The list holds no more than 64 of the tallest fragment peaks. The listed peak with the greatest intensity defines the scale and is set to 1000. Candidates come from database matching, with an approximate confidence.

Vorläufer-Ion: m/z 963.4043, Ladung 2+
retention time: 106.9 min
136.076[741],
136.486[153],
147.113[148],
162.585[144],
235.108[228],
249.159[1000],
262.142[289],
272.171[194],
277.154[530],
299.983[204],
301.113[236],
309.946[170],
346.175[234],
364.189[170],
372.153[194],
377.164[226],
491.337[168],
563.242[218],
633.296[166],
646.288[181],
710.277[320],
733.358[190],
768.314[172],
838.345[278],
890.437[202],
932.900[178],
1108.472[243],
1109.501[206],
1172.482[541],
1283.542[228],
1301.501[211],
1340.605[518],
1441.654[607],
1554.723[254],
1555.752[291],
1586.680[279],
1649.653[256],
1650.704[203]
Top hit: IYSFNEGNYQM[Oxidation]WDDK (confidence 99%)
Calculated mass: 1924.7938 Da; Intensity explained: 56%; Bond coverage: 10 of 14; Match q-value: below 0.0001; Neutral mass: 1924.794 Da
Interpreted peaks: Imm-Y at 136.076; y1 at 147.113; int SF at 235.108; a2 at 249.159; y2 at 262.142; b2 at 277.154; int NEG at 301.113; b3-H2O at 346.175; b3 at 364.189; y3 at 377.164; y4 at 563.242; y5-CH4SO at 646.288; y5 at 710.277; y6 at 838.345; y9-CH4SO at 1108.472; y9 at 1172.482; y10 at 1301.501; y13 at 1649.653

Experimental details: Species: Arabidopsis thaliana. The study asks which proteins are near the Arabidopsis FRIENDLY (FMT) protein during translation, using TurboID proximity labelling. Seedlings expressing Turbo-FMT or the Turbo-YFP control were labelled with biotin, with or without prior cycloheximide to block translation. Biotinylated proteins were purified and identified by LC-MS/MS. The sample: material: seedlings; time: 8 days growth, 6 h biotin labelling; medium: liquid medium; extract: streptavidin-purified biotinylated proteins, on-bead trypsin digest. Digestion: trypsin. What were the spectra measured on? Q Exactive Plus.